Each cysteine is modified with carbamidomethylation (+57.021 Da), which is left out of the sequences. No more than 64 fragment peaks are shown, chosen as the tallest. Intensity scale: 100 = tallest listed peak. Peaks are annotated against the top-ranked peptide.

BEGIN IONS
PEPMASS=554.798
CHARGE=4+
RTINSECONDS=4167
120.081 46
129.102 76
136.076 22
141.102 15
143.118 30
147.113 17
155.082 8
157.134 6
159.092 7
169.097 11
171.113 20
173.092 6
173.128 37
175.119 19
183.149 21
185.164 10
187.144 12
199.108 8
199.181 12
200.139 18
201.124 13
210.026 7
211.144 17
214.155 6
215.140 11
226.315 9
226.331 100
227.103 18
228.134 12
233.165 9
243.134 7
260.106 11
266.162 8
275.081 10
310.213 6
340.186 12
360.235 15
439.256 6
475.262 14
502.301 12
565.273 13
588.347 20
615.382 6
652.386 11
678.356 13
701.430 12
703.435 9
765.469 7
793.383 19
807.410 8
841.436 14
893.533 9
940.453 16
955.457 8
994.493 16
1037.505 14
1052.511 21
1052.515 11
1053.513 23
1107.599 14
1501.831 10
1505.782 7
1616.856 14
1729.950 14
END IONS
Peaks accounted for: 129.102 y1-H2O, 588.347 y5, 147.113 y1, 360.235 y3, 475.262 y4, 1616.856 y16, 1729.950 y17, 701.430 y6, 260.106 b2, 1501.831 y15, 159.092 y4(3+)
Best match: VCNLIDSGAKEGASILLDGRK
Reliability: 0.90
Other possibilities: n/a
Modifications: only the fixed ones
Monoisotopic mass: 2215.1631 Da
Share of listed intensity explained: 21%
Cleavages seen: 9 of 20
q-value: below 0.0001
Stretches of unproven order: V1-C2, N3-L4, S7-I15, G19-R20
Probable second peptide in the scan: APFDLFENR [z=2] - 169.097 b2, 175.119 y1, 565.273 y4, 678.356 y5, 793.383 y6, 940.453 y7, 1037.505 y8

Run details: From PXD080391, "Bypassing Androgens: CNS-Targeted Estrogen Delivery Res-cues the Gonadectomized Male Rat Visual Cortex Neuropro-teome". Material from Rattus norvegicus was analysed. Conditions of this sample: strain: Brown Norway; material: visual cortex. Proteins were subjected to digestion with trypsin. Spectrometer: Orbitrap Exploris 480.